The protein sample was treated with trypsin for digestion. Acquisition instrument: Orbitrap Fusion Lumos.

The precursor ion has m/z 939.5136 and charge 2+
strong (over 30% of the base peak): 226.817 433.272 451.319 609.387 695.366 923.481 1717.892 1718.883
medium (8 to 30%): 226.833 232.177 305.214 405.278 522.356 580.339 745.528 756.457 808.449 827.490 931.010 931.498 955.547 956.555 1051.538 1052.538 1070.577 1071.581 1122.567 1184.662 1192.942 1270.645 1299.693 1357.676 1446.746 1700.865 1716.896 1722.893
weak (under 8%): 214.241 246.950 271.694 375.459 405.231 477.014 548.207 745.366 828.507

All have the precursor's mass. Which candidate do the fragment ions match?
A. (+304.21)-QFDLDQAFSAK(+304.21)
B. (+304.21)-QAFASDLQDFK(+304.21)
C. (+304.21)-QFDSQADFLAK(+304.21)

Answer: A

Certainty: high
Annotation: 451.32 [y(1)], 522.36 [y(2)], 609.39 [y(3)], 756.46 [y(4)], 827.49 [y(5)], 955.55 [y(6)], 1070.58 [y(7)], 433.27 [b(1)], 580.34 [b(2)], 695.37 [b(3)], 808.45 [b(4)], 923.48 [b(5)], 1051.54 [b(6)], 1122.57 [b(7)], 405.28 [a(1)], 305.21 [intact tag], 1071.58 [y(7) isotope]